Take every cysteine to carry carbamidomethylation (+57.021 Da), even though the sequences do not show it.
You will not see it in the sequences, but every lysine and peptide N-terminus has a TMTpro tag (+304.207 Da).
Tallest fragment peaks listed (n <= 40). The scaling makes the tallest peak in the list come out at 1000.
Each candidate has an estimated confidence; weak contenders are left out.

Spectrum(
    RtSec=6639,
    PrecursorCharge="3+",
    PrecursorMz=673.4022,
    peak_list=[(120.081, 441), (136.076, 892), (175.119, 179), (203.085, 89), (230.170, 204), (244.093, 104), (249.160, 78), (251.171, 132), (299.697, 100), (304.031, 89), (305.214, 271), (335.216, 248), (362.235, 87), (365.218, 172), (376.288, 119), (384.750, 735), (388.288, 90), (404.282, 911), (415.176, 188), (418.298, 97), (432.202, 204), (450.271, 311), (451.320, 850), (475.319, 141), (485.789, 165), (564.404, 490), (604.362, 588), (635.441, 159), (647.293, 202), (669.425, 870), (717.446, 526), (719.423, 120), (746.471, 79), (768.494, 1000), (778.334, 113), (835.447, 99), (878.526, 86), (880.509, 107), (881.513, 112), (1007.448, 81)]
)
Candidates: {"VPPAVMAAVDQALK": "almost certain"}
PTMs: only the fixed ones; Formula: C79[13C]14H158N18[15N]4O24S; Precursor mass error: -2.1 ppm; Matched intensity: 45%; Cleavages seen: 7 of 13; Observed mass: 2017.185 Da
Annotation: int MA at 203.085; int DQ at 244.093; whole tag at 305.214; int PPAV at 365.218; a1 at 376.288; b1 at 404.282; y1 at 451.320; y2 at 564.404; y3 at 635.441; b4 at 669.425; y4-NH3 at 746.471; b5 at 768.494; y5 at 878.526

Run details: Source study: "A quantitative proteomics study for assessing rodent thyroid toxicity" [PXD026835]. Sample from Rattus norvegicus. Recorded for this sample: strain: Wistar (RjHan:WI), male; material: liver; fraction: 1. Cleavage enzyme: trypsin. MS2 spectra: HCD, acquired on Q Exactive HF.